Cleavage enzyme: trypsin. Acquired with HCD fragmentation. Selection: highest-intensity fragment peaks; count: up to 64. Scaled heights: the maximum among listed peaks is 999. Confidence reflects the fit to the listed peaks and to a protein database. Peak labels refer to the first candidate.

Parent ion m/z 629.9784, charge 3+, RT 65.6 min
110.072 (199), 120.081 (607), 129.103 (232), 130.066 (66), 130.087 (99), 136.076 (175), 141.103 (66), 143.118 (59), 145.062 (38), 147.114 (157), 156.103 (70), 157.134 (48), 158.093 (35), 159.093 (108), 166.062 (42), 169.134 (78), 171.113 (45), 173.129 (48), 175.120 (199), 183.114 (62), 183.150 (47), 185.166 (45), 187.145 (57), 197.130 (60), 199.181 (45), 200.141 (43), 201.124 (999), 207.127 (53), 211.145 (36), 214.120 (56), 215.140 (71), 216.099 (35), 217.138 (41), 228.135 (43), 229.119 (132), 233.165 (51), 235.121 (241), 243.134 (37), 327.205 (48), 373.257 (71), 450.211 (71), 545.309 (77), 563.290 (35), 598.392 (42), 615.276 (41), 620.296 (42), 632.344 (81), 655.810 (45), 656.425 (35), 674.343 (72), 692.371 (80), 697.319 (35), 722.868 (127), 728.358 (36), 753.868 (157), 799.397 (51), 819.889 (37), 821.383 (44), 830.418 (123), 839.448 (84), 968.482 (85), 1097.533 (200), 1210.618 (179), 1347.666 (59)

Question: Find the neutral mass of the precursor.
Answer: Applying (m/z − 1.00728) × 3 yields 1886.913 Da.

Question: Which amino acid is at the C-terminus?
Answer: That is arginine (R).

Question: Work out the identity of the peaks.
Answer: {"175.120": "y1 +R", "373.257": "y3 +VV", "545.309": "y5 +GD", "692.371": "y6 +F", "839.448": "y7 +F", "968.482": "y8 +E", "1097.533": "y9 +E", "1210.618": "y10 +I", "1347.666": "y11 +H", "674.343": "y11²⁺", "722.868": "y12²⁺ +P", "830.418": "y15²⁺ +SGA", "229.119": "b2 +DI", "158.093": "y1-NH3", "201.124": "a2", "145.062": "SG internal", "207.127": "PH-CO internal", "215.140": "IE-CO internal", "216.099": "SGA internal", "235.121": "PH internal", "243.134": "IE internal", "110.072": "imm. H", "120.081": "imm. F"}

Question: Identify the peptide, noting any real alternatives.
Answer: DISGAPHIEEFFGDVVR
How sure: 0.99